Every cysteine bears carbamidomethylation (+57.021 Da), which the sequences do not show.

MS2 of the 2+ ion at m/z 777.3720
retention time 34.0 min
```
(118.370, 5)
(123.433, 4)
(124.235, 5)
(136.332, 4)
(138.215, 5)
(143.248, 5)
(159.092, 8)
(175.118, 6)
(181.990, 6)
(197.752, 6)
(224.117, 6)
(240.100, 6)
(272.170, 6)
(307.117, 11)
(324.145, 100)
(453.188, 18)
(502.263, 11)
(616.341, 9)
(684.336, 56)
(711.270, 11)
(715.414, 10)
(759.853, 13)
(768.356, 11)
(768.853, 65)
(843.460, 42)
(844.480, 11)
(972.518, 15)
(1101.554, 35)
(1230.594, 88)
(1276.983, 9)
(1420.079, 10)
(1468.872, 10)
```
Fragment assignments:
175.118,y1 +R
616.341,y5
715.414,y6 +V
843.460,y8 +GA
972.518,y9 +E
1101.554,y10 +E
1230.594,y11 +Q(+0.98)
684.336,y12++ +H
324.145,b2 +WH
453.188,b3 +Q(+0.98)
711.270,b5 +EE
768.356,precursor-H2O++
768.853,precursor-NH3++
159.092,Imm-W
Proposed peptides: {"WHQ(+0.98)EEGAVQEALR": 0.99}
PTMs: deamidation on Q3
Elemental formula: C67H100N20O23
Mass error: +1.6 ppm
Intensity explained: 78%
Source protein: Testis-specific serine kinase substrate (TSKS, Q9UJT2)
Order not fixed by the main ion series: G6-A7, Q9-L12

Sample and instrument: The sample material stems from Homo sapiens. Proteins were digested with trypsin. Spectra were acquired by HCD fragmentation.